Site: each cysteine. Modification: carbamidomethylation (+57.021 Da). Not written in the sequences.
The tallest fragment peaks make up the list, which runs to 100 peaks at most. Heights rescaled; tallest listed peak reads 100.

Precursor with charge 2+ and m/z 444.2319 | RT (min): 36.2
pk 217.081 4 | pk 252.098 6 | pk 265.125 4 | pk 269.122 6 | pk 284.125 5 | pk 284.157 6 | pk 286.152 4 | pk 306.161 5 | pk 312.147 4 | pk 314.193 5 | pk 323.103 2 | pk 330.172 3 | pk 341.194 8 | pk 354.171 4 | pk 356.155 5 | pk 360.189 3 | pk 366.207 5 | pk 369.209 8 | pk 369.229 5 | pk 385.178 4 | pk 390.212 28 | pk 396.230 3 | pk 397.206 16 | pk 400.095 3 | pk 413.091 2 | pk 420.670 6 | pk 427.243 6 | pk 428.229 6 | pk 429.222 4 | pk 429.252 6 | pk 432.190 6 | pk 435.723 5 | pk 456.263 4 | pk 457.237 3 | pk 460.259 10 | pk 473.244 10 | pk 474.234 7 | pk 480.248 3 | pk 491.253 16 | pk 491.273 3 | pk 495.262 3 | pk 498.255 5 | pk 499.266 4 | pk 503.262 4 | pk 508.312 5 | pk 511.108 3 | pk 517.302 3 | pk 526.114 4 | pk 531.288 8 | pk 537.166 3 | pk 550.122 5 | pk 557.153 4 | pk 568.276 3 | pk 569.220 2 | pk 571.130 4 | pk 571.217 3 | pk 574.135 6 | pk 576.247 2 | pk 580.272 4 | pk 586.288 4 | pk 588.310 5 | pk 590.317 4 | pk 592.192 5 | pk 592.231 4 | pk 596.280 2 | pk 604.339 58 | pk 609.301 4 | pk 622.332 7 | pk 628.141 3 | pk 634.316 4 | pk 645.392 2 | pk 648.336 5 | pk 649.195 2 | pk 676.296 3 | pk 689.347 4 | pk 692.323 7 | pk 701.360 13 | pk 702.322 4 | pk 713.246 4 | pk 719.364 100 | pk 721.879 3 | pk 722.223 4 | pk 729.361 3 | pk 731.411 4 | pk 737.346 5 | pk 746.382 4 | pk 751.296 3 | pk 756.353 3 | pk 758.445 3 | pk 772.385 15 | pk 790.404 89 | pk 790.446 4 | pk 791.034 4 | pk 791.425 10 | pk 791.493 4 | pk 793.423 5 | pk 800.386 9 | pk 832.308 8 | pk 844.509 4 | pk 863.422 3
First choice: PADLTSQR
Confidence: high, 99%
Modified residues: none
Elemental formula: C36H62N12O14
Matched intensity: 50%
Cleavages seen: 5 of 7
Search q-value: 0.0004
Protein match: Membrane fusion protein (MFP) family protein (rsaE, A0A0H3C6E1)
Residues: 126-133
Species: Caulobacter vibrioides
Precursor neutral mass: 886.449 Da
Cleavage: one end was not made by the enzyme
Assigned peaks: y6 (719.364), y7 (790.404), y5 (604.339), y3 (390.212), b4 (397.206), y4 (491.253), y7-H2O (772.385), y6-H2O (701.360), y4-H2O (473.244), y4-NH3 (474.234), b3 (284.125), b5 (498.255), prec-NH3++ (435.723), y2-NH3 (286.152), y6++ (360.189), b5-H2O (480.248)

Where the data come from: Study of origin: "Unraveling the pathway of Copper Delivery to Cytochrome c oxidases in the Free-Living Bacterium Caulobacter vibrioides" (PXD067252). The sample was sourced from Caulobacter vibrioides NA1000. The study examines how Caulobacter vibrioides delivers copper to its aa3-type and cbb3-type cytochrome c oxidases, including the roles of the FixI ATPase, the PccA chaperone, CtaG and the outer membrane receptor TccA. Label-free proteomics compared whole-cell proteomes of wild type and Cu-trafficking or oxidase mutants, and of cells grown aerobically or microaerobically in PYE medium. Experimental condition: strain: NA1000; material: whole cells. The protease used was trypsin. The mass spectrometer was timsTOF Pro.